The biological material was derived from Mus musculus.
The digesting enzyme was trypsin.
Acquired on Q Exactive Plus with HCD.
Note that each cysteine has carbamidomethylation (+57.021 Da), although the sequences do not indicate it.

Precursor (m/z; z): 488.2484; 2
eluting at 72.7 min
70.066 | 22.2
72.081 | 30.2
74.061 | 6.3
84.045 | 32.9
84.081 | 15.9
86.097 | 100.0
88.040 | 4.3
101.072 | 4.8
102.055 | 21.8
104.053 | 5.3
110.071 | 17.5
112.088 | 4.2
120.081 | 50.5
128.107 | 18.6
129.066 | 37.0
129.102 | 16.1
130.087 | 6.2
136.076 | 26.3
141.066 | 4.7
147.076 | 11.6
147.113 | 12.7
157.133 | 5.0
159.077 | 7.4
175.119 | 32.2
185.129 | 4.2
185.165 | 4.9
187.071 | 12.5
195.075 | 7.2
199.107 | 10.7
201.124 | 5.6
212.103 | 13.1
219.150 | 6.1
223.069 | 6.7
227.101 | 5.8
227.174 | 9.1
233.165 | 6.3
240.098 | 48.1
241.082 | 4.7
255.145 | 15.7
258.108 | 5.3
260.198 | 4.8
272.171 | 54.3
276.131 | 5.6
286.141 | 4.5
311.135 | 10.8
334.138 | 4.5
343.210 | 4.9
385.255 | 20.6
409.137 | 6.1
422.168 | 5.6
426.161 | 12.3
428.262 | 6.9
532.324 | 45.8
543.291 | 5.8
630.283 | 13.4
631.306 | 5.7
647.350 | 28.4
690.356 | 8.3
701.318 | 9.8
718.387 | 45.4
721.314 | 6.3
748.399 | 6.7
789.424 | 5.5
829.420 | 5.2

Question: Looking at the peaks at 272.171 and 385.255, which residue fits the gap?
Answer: It works out to 113.084, which fits leucine or isoleucine (L/I) (residue mass 113.084).

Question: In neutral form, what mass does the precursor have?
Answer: 974.482 Da = 2 × (m/z − 1.00728).

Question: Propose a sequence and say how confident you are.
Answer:
* EQADFLPR: 0.99

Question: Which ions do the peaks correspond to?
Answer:
86.097	immonium L/I
272.171	y2+
120.081	immonium F
240.098	b2-H2O+
532.324	y4+
718.387	y6+
84.045	immonium E-H2O
175.119	y1+
647.350	y5+
70.066	immonium P
102.055	a1+
385.255	y3+
255.145	y2-NH3+
187.071	AD internal
426.161	b4-H2O+
311.135	b3-H2O+
159.077	AD-CO internal
258.108	b2+
829.420	y7-NH3+
101.072	immonium Q
241.082	b2-NH3+
334.138	ADF internal
88.040	immonium D
112.088	immonium R-NH3

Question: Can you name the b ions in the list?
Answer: b2.

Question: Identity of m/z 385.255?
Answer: The peak at m/z 385.255 is y3+: the last 3 residues (LPR), charge 1+.